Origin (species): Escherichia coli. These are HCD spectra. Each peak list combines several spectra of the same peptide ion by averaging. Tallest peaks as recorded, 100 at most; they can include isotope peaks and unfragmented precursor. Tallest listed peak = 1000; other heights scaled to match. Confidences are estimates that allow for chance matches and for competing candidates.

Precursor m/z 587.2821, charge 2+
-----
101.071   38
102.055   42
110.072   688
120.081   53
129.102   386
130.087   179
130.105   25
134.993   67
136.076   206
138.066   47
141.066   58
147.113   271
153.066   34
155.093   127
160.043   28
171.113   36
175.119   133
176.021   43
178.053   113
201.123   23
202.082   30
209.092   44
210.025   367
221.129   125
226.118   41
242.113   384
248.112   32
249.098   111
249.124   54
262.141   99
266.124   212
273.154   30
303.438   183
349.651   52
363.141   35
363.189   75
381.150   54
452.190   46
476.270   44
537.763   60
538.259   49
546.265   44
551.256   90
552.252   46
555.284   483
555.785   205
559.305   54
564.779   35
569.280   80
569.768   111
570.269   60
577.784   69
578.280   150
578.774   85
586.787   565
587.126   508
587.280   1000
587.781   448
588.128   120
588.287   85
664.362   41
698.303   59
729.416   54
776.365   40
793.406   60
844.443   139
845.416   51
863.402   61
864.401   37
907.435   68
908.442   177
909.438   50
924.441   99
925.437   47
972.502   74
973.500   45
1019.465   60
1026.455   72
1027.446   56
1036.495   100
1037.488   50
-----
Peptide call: HQDAVM[Oxidation]LTDK, 99%
Modified residues: oxidation on M6 | Molecular formula: C48H80N14O18S | Backbone bonds with an ion: 9 of 9 | Order not fixed by the main ion series: none
Ions assigned: 101.071: immonium Q, 110.072: immonium H, 129.102: y1-18, 130.087: y1-17, 130.105: y1-18 isotope, 147.113: y1, 248.112: b2-18, 249.098: b2-17, 262.141: y2, 266.124: b2, 349.651: b6^2, 363.141: b3-18, 363.189: y3, 381.150: b3, 452.190: b4, 476.270: y4, 551.256: b5, 552.252: b5 isotope, 555.284: precursor-64^2, 555.785: precursor-64^2 isotope, 559.305: y5-64, 578.280: precursor-18^2, 578.774: precursor-17^2, 587.280: precursor^2, 587.781: precursor^2 isotope, 588.287: precursor^2 2nd isotope, 698.303: b6, 729.416: y7-64, 793.406: y7, 844.443: y8-64, 908.442: y8, 909.438: y8 isotope, 972.502: y9-64, 973.500: y9-64 isotope, 1019.465: y9-17, 1027.446: b9, 1036.495: y9, 1037.488: y9 isotope